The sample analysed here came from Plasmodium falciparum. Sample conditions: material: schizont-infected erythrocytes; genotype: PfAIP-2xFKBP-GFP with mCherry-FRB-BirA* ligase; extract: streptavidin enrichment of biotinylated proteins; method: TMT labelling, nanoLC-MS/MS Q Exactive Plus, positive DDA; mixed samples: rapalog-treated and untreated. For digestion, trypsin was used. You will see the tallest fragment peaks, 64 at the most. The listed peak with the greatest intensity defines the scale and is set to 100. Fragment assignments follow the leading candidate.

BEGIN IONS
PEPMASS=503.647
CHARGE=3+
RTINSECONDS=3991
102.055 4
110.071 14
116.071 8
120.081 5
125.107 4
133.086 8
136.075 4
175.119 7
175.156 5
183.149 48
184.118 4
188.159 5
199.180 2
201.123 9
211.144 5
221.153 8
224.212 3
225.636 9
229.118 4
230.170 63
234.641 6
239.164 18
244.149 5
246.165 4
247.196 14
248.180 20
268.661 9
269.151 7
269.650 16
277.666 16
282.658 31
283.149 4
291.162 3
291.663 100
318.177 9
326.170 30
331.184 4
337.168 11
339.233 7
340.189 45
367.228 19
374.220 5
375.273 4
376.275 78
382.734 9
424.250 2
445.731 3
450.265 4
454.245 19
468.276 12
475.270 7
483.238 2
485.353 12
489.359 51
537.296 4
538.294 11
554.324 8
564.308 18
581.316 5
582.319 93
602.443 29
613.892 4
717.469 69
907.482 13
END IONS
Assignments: 376.275 is y(1) +K[TMT6plex] | 489.359 is y(2) +I | 602.443 is y(3) +I | 717.469 is y(4) +D | 367.228 is b(1) +[TMT6plex]-H | 184.118 is b(1)(2+) | 468.276 is b(2) +T | 234.641 is b(2)(2+) | 582.319 is b(3) +N | 291.663 is b(3)(2+) | 340.189 is b(4)(2+) +P | 907.482 is b(6) +ID | 454.245 is b(6)(2+) | 450.265 is b(2)-H2O | 225.636 is b(2)-H2O(2+) | 564.308 is b(3)-H2O | 282.658 is b(3)-H2O(2+) | 283.149 is b(3)-NH3(2+) | 331.184 is b(4)-H2O(2+) | 445.731 is b(6)-NH3(2+) | 339.233 is a(1) | 554.324 is a(3) | 183.149 is int(PI-CO) | 201.123 is int(ID-CO) | 211.144 is int(PI) | 229.118 is int(ID) | 326.170 is int(PID) | 110.071 is immonium H | 230.170 is cleaved tag
Sequence: [TMT6plex]-HTNPIDIIK[TMT6plex]
Reliability: 99%
Mods: a TMT 6/10/11-plex tag on the N-terminus and a TMT 6/10/11-plex tag on K9
Calculated mass: 1507.9128 Da
Explained intensity: 75%
Bond coverage: 8 of 8
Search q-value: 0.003
Protein: Tripartite motif protein, putative (PF3D7_1307900, Q8IEN6)
Location: 815-823
Specificity: one end was not made by the enzyme